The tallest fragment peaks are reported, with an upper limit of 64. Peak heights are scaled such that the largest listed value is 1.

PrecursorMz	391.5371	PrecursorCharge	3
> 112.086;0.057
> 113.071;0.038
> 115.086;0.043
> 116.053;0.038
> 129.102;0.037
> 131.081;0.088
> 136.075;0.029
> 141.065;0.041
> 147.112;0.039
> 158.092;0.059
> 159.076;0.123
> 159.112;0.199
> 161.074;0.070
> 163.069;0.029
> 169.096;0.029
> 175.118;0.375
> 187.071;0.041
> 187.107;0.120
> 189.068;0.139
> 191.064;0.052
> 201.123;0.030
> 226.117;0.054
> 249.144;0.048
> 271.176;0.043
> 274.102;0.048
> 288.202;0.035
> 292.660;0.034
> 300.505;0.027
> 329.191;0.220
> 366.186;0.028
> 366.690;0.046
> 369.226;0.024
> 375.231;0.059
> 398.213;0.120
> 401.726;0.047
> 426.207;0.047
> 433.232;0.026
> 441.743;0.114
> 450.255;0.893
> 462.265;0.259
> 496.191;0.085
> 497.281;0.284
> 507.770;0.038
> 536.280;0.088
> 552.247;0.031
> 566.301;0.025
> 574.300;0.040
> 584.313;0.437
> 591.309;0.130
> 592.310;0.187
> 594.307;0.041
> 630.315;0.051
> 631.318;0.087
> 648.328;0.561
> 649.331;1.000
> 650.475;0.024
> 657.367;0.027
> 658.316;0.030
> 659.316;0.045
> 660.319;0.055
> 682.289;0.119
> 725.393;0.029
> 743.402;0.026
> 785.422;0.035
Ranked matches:
  TGDPQETLRR (confidence 0.98)
PTMs: none; Theoretical neutral mass: 1171.5945 Da; Intensity explained: 29%; Observed mass: 1171.589 Da
Interpreted peaks:
112.086 Imm-R-NH3
131.081 a_2
141.065 b_2-H2O
158.092 y_1-NH3
159.076 b_2
175.118 y_1
274.102 b_3
300.505 y_7+++
401.726 y_6++
441.743 y_7-NH3++
450.255 y_7++
507.770 y_8++
536.280 y_9++
657.367 y_5-NH3
725.393 int PQETLR
785.422 y_6-NH3

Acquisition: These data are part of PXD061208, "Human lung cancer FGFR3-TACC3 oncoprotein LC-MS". Source organism: Homo sapiens. Sample details: strain: A549; material: cell lysate immunoprecipitate; genotype: FGFR3 overexpression; extract: anti-FLAG immunoprecipitation. Cleavage enzyme: trypsin. Note that the data were acquired on Orbitrap Exploris 480 with HCD fragmentation.